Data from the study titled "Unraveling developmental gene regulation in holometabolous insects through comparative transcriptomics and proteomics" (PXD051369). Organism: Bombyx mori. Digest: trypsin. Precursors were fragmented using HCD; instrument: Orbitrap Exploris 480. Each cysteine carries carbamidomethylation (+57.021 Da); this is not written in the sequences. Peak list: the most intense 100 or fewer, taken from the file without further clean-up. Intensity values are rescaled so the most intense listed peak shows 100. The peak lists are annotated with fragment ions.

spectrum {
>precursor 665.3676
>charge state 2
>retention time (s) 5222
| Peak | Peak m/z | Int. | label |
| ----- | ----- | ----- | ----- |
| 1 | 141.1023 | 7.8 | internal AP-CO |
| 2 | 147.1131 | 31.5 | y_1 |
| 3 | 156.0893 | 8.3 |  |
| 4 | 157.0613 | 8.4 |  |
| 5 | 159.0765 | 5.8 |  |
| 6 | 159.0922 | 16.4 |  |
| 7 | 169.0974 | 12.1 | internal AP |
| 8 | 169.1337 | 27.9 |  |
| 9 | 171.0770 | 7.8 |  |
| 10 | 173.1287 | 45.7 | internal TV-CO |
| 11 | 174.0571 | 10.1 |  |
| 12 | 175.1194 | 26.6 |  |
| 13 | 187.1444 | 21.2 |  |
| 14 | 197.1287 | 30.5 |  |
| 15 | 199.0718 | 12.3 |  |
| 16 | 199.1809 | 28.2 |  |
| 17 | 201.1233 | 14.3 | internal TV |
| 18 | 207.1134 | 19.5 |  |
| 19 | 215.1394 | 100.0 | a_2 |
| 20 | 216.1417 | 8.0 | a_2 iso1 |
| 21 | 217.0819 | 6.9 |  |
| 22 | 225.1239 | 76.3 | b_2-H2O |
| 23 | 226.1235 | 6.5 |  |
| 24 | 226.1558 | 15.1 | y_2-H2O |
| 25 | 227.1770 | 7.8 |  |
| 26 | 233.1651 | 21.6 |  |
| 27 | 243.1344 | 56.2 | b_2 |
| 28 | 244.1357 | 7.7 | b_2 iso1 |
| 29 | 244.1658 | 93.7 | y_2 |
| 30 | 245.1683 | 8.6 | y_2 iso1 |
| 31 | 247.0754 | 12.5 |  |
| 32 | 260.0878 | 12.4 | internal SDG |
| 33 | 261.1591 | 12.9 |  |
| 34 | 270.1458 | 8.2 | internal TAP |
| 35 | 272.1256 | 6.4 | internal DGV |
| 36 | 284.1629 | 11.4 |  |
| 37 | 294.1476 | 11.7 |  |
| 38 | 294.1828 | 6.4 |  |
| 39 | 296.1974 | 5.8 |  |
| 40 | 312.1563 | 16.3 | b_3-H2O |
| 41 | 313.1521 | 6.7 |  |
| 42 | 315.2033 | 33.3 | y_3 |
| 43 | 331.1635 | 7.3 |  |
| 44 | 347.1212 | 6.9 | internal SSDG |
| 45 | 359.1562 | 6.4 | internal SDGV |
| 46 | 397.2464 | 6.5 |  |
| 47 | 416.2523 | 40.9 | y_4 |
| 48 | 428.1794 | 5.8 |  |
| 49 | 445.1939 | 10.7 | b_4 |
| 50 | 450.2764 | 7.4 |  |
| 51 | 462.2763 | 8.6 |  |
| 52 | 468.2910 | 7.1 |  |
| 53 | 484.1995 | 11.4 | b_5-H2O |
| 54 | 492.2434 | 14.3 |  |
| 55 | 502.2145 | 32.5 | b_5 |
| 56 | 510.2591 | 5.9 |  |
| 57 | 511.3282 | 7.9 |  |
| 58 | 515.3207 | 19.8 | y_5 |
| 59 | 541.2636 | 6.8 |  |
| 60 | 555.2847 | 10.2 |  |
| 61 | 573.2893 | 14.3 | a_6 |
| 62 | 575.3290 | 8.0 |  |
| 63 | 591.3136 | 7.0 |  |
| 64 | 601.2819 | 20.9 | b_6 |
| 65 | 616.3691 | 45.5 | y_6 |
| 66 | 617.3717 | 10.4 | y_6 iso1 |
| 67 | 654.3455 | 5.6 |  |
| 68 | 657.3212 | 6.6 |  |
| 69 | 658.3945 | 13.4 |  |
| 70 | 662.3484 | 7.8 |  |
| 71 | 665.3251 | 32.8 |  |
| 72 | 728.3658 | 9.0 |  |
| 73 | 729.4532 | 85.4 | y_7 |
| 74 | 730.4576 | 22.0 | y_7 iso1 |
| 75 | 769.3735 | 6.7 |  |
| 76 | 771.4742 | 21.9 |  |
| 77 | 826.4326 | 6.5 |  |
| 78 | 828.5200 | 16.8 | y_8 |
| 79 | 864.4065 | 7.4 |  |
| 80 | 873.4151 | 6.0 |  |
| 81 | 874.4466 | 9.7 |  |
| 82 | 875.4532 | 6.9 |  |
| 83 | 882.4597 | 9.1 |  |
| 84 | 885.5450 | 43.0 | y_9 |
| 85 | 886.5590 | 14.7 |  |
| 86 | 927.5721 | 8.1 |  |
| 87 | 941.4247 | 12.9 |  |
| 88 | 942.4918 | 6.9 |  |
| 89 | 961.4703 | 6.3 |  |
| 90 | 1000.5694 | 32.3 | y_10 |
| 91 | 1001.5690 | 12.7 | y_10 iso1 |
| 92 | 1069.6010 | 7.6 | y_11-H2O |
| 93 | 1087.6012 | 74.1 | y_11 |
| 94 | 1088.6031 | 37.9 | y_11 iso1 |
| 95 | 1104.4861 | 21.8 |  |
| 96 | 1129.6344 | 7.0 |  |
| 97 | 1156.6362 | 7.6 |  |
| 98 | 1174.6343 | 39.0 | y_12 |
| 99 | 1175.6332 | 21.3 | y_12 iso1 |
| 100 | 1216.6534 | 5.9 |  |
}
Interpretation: (ac)-LSSDGVLTVTAPK (prob. 75%)
Neutral mass: 1328.721 Da